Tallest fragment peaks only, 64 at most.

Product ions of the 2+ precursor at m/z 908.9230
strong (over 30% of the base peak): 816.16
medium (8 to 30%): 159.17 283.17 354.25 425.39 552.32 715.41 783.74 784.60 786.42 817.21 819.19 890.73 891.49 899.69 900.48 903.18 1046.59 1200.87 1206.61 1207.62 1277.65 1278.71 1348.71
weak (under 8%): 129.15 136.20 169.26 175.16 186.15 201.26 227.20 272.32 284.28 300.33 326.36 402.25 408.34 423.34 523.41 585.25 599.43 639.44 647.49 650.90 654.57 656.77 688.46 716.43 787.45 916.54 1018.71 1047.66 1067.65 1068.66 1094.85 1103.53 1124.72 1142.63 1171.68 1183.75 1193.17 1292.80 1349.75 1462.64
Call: SVPANAAC(+57.02)FLAYEM(+15.99)TR (0.99)
Molecular formula: C78H121N21O25S2
Monoisotopic mass: 1815.8284 Da
Matched intensity: 49%
Bond coverage: 12 of 15
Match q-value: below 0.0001
Measured neutral mass: 1815.831 Da
Identified fragments: Imm-Y 136.20 | a2+ 159.17 | b2-H2O+ 169.26 | y1+ 175.16 | b3+ 284.28 | y3+ 423.34 | b6-NH3+ 523.41 | y4+ 552.32 | y10++ 639.44 | y5+ 715.41 | y5+ isotope 716.43 | y6+ 786.42 | y6+ isotope 787.45 | y14++ 816.16 | y8+ 1046.59 | y8+ isotope 1047.66 | y9+ 1206.61 | y9+ isotope 1207.62 | y10+ 1277.65 | y10+ isotope 1278.71 | y11+ 1348.71 | y11+ isotope 1349.75 | y12+ 1462.64

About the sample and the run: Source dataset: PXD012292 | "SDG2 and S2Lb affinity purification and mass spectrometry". The sample analysed here came from Arabidopsis thaliana. The protease used was trypsin. Tandem mass spectra were obtained on Orbitrap Fusion. Fragment masses are of low resolution, good to about 0.5 m/z.